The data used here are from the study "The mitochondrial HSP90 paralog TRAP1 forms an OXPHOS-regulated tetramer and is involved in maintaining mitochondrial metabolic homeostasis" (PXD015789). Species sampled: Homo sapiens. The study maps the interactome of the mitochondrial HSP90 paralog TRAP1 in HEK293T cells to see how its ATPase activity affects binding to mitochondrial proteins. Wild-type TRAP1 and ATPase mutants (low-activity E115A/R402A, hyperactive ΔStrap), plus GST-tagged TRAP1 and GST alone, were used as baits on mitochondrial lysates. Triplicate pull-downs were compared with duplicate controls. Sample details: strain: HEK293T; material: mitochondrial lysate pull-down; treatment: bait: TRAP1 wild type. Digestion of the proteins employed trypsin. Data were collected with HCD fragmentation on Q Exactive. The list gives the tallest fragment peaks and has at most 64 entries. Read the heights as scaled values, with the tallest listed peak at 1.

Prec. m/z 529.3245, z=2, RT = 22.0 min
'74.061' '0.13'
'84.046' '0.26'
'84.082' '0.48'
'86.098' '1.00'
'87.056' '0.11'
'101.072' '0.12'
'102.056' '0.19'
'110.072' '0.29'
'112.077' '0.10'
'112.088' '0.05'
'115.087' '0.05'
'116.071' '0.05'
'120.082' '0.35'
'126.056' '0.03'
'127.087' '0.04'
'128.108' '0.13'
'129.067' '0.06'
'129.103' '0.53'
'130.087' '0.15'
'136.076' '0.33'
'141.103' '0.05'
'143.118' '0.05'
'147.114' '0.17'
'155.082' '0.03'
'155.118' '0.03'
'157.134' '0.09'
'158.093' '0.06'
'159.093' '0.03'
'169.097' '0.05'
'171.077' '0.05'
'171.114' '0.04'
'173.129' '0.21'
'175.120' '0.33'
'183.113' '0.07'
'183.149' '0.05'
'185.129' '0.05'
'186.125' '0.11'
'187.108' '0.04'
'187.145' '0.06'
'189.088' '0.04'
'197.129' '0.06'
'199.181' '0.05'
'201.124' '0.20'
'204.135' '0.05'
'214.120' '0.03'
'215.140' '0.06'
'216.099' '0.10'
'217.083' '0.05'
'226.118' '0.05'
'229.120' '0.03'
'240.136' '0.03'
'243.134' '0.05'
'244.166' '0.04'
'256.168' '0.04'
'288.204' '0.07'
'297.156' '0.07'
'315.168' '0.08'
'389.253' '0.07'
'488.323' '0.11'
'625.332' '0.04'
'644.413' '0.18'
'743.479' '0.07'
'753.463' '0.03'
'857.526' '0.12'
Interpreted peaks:
y1 +R: 175.120
y2 +L: 288.204
y3 +T: 389.253
y4 +V: 488.323
y5 +K[Formyl]: 644.413
y6 +V: 743.479
y7 +N: 857.526
b2 +VT: 201.124
b3 +N: 315.168
y1-17: 158.093
b2-18: 183.113
b3-18: 297.156
a2: 173.129
immonium T: 74.061
immonium L/I: 86.098
immonium N: 87.056
immonium R-17: 112.088
Best hit: VTNVK[Formyl]VTLR
Reliability: 90%
Theoretical neutral mass: 1056.6291 Da
Explained intensity: 38%
Cleavages seen: 7 of 8
Protein match: Heat shock protein 75 kDa, mitochondrial (TRAP1, Q12931)
Location: 594-602
Species: Homo sapiens
Measured neutral mass: 1056.634 Da